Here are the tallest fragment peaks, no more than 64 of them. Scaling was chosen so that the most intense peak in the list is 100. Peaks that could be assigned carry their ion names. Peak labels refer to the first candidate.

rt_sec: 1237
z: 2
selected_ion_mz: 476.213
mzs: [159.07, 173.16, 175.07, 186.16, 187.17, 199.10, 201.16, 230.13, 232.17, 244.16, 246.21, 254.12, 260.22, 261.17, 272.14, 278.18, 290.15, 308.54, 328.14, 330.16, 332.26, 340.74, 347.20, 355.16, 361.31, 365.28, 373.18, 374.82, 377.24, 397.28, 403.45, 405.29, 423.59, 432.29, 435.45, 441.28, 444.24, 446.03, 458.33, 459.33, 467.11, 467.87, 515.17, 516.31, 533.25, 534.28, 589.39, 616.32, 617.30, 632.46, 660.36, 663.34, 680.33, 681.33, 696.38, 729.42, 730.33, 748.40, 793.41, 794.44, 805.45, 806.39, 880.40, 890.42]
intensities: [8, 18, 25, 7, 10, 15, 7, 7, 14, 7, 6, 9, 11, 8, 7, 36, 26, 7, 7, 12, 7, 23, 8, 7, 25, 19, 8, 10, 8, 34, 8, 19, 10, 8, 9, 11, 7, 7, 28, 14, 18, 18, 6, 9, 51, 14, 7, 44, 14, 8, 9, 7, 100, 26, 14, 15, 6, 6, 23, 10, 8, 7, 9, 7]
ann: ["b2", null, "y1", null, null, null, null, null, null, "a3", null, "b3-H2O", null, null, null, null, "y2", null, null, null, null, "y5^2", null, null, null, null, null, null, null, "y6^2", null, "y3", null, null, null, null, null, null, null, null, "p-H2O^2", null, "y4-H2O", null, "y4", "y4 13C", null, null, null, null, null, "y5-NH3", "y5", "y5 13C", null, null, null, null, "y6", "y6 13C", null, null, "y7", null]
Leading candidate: ASIM(ox)QDDR (firm, 99%)
PTMs: oxidation on M4; Elemental formula: C36H62N12O16S; Theoretical neutral mass: 950.4127 Da; Share of listed intensity explained: 43%; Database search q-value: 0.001

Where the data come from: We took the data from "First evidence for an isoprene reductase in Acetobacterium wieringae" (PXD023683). Experimental condition: organism: enrichment culture (Acetobacterium wieringae and Comamonas sp.); material: cells; medium: H2/bicarbonate minimal medium; treatment: no isoprene; time: 10 days. Proteolysis was carried out with trypsin. MS instrument: Orbitrap Fusion Lumos | fragmentation: HCD. The fragment scans are low resolution (about ±0.5 m/z).